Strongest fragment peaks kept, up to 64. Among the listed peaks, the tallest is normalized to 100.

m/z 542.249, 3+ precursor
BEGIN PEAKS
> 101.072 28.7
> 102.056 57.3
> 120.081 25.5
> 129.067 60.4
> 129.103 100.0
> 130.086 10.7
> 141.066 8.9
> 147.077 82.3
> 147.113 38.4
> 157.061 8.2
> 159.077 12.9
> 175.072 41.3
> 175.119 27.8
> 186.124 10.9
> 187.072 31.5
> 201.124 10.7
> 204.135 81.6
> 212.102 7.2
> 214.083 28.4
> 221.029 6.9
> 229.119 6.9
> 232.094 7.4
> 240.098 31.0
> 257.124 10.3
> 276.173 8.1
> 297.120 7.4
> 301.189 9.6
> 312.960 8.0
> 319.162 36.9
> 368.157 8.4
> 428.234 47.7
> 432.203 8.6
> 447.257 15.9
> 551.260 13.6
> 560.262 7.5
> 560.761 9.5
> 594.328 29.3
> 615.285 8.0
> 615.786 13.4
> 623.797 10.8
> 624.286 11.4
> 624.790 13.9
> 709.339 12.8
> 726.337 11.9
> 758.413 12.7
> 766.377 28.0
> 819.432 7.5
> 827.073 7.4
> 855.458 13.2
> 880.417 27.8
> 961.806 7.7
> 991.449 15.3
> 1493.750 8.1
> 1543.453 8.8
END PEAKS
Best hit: SSGEQQQNGDFKDGK (confidence 99%)
Modifications: none
Molecular formula: C65H101N21O28
Calculated mass: 1623.7125 Da
Backbone bonds with an ion: 9 of 14
Protein's organism: Homo sapiens
Precursor neutral mass: 1623.725 Da
Order not shown by the fragments: E4-Q7, G9-D10
Peak assignments: y1 147.113, y2 204.135, y3 319.162, y4 447.257, y5 594.328, y7 766.377, y8 880.417, b2 175.072, b3 232.094, y1-H2O 129.103, y1-NH3 130.086, y2-H2O 186.124, y8-NH3 2+ 432.203, y9-NH3 991.449, y10-NH3 2+ 560.262, y11-H2O 2+ 623.797, y11-NH3 2+ 624.286, b2-H2O 157.061, b3-H2O 214.083, a2 147.077, int(GE-CO) 159.077, int(GE) 187.072, int(QQ) 257.124, int(FK) 276.173, imm. Q 101.072, imm. E 102.056, imm. F 120.081, y10-NH3 2+ isotope 560.761, y11-NH3 2+ isotope 624.790

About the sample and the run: Organism: Homo sapiens. The sample: material: cell line; strain: OVCA433. Cleaved with trypsin. Fragmentation method: HCD.